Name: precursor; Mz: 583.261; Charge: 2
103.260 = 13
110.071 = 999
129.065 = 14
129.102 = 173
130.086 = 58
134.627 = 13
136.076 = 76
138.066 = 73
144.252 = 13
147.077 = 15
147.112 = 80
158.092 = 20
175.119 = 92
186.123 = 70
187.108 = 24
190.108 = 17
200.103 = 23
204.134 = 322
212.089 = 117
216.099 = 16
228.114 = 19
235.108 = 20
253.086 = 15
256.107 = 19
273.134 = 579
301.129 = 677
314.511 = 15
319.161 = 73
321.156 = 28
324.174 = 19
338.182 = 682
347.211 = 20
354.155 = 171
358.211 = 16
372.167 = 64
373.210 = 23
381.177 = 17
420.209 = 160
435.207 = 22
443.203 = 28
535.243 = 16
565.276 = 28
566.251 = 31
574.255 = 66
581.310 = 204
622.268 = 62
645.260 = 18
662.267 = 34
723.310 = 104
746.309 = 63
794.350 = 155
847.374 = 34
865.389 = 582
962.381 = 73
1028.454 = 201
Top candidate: HYAATSDTDGK (0.99)
Chemical formula: C48H72N14O20
Theoretical neutral mass: 1164.5047 Da
Matched intensity: 74%
Protein: Serine/threonine-protein phosphatase 6 regulatory ankyrin repeat subunit A (ANKRD28, O15084)
Protein positions: 476-486
Protein's organism: Homo sapiens
Measured neutral mass: 1164.507 Da
Annotated peaks:
103.260 = 13 unassigned
110.071 = 999 imm(H)
129.065 = 14 unassigned
129.102 = 173 y1-H2O
130.086 = 58 y1-NH3
134.627 = 13 unassigned
136.076 = 76 imm(Y)
138.066 = 73 unassigned
144.252 = 13 unassigned
147.077 = 15 unassigned
147.112 = 80 y1
158.092 = 20 unassigned
175.119 = 92 unassigned
186.123 = 70 y2-H2O
187.108 = 24 y2-NH3
190.108 = 17 unassigned
200.103 = 23 unassigned
204.134 = 322 y2
212.089 = 117 unassigned
216.099 = 16 unassigned
228.114 = 19 unassigned
235.108 = 20 int(YA)
253.086 = 15 unassigned
256.107 = 19 unassigned
273.134 = 579 a2
301.129 = 677 b2
314.511 = 15 unassigned
319.161 = 73 y3
321.156 = 28 unassigned
324.174 = 19 unassigned
338.182 = 682 unassigned
347.211 = 20 unassigned
354.155 = 171 b3-H2O
358.211 = 16 unassigned
372.167 = 64 b3
373.210 = 23 unassigned
381.177 = 17 unassigned
420.209 = 160 y4
435.207 = 22 unassigned
443.203 = 28 b4
535.243 = 16 unassigned
565.276 = 28 unassigned
566.251 = 31 unassigned
574.255 = 66 p-H2O 2+
581.310 = 204 unassigned
622.268 = 62 y6
645.260 = 18 unassigned
662.267 = 34 unassigned
723.310 = 104 y7
746.309 = 63 b7
794.350 = 155 y8
847.374 = 34 unassigned
865.389 = 582 y9
962.381 = 73 b9
1028.454 = 201 y10

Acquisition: The biological material was derived from Homo sapiens. Conditions of this sample: extract: multidrug inhibitor bead kinase enrichment; method: 2 m monolithic silica-C18 column, Q Exactive. These are HCD spectra.